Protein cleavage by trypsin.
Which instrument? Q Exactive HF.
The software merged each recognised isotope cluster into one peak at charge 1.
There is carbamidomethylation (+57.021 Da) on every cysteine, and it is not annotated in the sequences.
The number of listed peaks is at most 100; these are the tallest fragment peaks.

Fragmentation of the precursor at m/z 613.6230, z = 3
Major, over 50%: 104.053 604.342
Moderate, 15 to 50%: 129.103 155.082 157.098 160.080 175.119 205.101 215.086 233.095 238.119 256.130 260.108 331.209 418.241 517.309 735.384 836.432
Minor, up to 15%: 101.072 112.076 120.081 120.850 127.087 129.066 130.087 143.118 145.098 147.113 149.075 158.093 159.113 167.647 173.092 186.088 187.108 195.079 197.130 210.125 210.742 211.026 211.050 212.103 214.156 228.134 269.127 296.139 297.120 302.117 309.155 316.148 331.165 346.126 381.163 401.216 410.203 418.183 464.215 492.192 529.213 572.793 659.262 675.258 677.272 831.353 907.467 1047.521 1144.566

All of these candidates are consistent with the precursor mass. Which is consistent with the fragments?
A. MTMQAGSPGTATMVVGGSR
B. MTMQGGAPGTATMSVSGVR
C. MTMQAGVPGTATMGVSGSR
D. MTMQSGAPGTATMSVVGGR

Answer: B

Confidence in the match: 0.99
Peaks accounted for:
101.072 → Imm-Q
104.053 → Imm-M
127.087 → internal PG-CO
129.066 → internal GA
129.103 → internal GV-CO
145.098 → internal TA-CO
155.082 → internal PG
157.098 → internal GV
158.093 → y1-NH3+
159.113 → internal SV-CO
173.092 → internal TA
175.119 → y1+
186.088 → internal QG
187.108 → internal SV
205.101 → a2+
215.086 → b2-H2O+
233.095 → b2+
238.119 → internal PGT-H2O
256.130 → internal PGT
260.108 → internal MQ
331.209 → y3+
346.126 → b3-H2O+
401.216 → y4-NH3+
410.203 → y8-NH3++
418.241 → y4+
492.192 → b4+
517.309 → y5+
572.793 → y12-H2O++
604.342 → y6+
659.262 → b7-H2O+
677.272 → b7+
735.384 → y7+
831.353 → b9+
836.432 → y8+
907.467 → y9+
1047.521 → y11-H2O+